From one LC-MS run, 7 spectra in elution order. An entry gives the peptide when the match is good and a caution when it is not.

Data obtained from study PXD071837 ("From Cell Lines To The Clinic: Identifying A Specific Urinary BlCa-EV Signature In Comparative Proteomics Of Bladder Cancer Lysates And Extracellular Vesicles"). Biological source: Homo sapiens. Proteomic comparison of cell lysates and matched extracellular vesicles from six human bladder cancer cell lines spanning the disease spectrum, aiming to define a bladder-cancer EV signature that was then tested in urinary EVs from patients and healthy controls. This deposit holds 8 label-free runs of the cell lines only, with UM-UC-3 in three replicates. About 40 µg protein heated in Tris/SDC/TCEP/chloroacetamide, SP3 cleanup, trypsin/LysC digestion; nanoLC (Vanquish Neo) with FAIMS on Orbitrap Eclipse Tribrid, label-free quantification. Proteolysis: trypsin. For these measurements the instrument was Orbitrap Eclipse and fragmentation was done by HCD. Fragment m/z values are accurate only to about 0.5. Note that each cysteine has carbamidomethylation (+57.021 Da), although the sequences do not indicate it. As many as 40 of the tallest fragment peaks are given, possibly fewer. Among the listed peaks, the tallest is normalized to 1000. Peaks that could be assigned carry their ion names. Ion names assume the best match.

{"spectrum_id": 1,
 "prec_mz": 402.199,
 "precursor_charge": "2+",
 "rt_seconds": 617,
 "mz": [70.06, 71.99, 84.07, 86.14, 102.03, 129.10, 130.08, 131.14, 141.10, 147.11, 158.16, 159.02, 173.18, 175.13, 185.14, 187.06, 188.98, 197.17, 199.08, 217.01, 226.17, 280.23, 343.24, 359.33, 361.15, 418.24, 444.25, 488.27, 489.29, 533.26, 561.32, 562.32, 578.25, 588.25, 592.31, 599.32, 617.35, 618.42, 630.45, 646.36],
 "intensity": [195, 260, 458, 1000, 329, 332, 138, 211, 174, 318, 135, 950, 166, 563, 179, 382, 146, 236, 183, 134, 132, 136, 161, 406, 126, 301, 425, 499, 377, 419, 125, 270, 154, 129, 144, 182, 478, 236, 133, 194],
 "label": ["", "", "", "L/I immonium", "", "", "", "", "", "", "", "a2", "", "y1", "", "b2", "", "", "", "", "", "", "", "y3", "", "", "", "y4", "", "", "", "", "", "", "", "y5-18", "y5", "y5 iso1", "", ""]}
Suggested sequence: DAEEALR 75%

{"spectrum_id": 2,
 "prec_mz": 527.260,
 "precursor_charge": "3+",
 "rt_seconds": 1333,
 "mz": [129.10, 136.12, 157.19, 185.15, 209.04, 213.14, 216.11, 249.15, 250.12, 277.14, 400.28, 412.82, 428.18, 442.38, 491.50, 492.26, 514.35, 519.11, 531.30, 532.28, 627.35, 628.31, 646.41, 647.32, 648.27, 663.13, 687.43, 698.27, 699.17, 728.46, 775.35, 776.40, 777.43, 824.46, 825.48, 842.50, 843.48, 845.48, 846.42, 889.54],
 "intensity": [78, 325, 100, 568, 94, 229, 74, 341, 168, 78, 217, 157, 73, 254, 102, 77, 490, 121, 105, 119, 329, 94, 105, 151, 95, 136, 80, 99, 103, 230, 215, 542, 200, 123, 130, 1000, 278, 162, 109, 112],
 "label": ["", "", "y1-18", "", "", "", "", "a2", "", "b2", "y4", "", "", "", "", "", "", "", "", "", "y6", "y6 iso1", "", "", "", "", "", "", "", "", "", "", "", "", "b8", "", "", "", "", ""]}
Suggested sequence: M(ox)EPPDAPAQARGAPR 55%; else TFDQLTPEESKER 20%

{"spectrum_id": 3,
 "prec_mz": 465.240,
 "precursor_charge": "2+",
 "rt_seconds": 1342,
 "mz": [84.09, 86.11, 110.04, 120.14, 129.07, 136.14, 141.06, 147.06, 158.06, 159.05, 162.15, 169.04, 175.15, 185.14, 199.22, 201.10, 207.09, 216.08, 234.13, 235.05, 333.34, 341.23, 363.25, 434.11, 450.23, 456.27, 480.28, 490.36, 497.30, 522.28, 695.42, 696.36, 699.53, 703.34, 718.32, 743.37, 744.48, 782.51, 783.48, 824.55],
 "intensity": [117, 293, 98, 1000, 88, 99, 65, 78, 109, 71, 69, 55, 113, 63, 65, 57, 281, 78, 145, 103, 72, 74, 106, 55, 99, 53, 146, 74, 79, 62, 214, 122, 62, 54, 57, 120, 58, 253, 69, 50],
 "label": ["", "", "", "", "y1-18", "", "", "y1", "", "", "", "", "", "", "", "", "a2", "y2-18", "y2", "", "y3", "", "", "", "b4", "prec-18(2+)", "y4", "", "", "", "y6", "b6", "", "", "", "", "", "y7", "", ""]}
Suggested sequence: FSSQFVSK 95%
Molecular formula: C43H64N10O13; Cleavages seen: 6 of 7; Taxon: Homo sapiens

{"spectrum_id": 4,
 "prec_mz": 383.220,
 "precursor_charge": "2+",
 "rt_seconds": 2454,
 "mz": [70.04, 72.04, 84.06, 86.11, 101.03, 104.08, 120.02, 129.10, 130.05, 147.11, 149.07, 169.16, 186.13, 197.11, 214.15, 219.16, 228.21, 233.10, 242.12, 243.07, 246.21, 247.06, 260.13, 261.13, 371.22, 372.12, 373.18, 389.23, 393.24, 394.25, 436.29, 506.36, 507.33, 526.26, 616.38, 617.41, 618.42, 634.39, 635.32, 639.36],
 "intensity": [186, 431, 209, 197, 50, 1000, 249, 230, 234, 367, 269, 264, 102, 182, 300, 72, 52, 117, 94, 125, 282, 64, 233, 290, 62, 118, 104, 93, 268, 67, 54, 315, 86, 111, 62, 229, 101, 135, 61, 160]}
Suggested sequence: no peptide assigned

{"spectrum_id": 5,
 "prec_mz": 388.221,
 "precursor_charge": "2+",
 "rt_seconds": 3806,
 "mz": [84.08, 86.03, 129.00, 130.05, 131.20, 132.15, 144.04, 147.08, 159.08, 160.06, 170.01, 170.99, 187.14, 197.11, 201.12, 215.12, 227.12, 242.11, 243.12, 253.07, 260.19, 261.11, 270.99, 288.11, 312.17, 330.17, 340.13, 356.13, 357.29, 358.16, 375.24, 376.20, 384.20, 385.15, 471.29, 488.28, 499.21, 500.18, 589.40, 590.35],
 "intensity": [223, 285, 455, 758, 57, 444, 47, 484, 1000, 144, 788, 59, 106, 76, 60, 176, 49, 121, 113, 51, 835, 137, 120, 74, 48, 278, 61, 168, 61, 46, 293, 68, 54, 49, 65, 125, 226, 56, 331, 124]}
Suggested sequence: none found

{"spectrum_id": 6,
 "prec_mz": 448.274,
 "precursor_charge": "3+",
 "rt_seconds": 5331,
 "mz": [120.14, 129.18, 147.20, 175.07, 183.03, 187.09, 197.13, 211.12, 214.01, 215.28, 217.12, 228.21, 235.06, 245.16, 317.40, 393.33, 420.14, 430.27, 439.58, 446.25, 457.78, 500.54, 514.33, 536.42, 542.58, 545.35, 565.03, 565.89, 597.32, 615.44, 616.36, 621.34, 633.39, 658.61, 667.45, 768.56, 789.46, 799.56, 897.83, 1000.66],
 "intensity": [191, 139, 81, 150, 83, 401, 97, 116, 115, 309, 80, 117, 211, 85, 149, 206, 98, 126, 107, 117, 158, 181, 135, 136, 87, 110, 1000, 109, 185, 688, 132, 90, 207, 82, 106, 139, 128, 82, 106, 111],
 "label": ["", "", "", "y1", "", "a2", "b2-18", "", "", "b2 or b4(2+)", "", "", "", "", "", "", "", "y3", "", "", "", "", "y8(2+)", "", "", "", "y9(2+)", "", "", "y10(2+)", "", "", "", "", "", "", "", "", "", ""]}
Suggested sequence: LTTLELLEVRR 99%
Molecular formula: C59H107N17O18; Cleavages seen: 5 of 10; Taxon: Homo sapiens

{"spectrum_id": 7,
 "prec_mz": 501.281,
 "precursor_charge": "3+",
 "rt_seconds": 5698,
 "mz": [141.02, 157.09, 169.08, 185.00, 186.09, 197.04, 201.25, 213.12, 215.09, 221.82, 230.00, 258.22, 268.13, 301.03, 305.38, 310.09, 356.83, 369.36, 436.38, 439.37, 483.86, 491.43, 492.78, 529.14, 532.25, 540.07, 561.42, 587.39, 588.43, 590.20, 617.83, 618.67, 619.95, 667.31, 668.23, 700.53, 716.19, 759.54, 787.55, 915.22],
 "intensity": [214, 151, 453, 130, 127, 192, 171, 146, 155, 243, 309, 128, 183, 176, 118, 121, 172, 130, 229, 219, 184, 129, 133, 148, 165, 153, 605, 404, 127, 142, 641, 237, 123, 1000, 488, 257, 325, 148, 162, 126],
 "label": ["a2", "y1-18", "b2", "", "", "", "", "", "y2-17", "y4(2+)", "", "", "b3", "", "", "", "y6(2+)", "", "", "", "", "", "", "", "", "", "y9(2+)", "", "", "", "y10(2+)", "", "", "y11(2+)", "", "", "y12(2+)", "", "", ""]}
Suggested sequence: APVLFFDRNPIGR 90%
Molecular formula: C70H108N20O17; Cleavages seen: 6 of 12; Taxon: Homo sapiens